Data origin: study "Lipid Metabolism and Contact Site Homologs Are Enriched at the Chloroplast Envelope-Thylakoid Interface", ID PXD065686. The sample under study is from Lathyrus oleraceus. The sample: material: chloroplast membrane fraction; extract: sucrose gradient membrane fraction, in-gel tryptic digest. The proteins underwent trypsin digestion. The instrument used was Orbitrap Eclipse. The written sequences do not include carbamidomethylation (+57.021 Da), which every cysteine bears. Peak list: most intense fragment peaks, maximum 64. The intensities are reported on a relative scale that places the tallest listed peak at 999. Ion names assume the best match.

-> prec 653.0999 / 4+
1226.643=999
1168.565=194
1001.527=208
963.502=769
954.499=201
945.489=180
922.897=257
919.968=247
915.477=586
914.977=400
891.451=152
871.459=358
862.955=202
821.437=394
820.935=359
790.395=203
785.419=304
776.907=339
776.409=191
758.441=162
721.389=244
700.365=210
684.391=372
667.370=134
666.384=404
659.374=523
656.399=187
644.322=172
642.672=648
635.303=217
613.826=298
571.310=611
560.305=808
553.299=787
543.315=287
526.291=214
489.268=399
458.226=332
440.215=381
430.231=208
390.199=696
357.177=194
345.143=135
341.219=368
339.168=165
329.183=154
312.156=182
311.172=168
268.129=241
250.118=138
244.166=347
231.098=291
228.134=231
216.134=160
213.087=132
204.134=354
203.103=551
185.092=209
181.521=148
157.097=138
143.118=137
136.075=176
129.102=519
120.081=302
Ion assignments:
* 204.134 = y2 +GK
* 390.199 = y4 +GE
* 489.268 = y5 +V
* 560.305 = y6 +A
* 659.374 = y7 +V
* 758.441 = y8 +V
* 1001.527 = y11 +GGE
* 1226.643 = y13 +PQ
* 613.826 = y13²⁺
* 721.389 = y15²⁺ +SK
* 785.419 = y16²⁺ +Q
* 820.935 = y17²⁺ +A
* 871.459 = y18²⁺ +T
* 914.977 = y19²⁺ +S
* 963.502 = y20²⁺ +P
* 642.672 = y20³⁺
* 231.098 = b2 +TE
* 345.143 = b4 +GG
* 458.226 = b5 +I
* 571.310 = b6 +L
* 684.391 = b7 +L
* 129.102 = y1-H2O
* 776.409 = y16-H2O²⁺
* 776.907 = y16-NH3²⁺
* 862.955 = y18-NH3²⁺
* 954.499 = y20-H2O²⁺
* 213.087 = b2-H2O
* 440.215 = b5-H2O
* 553.299 = b6-H2O
* 666.384 = b7-H2O
* 203.103 = a2
* 430.231 = a5
* 543.315 = a6
* 656.399 = a7
* 157.097 = int VG
* 185.092 = int PS
* 216.134 = int SK
* 228.134 = int GGI
* 341.219 = int GGIL
* 357.177 = int EGGI
* 821.437 = y17²⁺ M+1
* 915.477 = y19²⁺ M+1
Likeliest peptide: TEGGILLPSTAQSKPQGGEVVAVGEGK 0.99
Calculated monoisotopic mass: 2608.3708 Da
Intensity explained: 79%
Cleavages seen: 18 of 26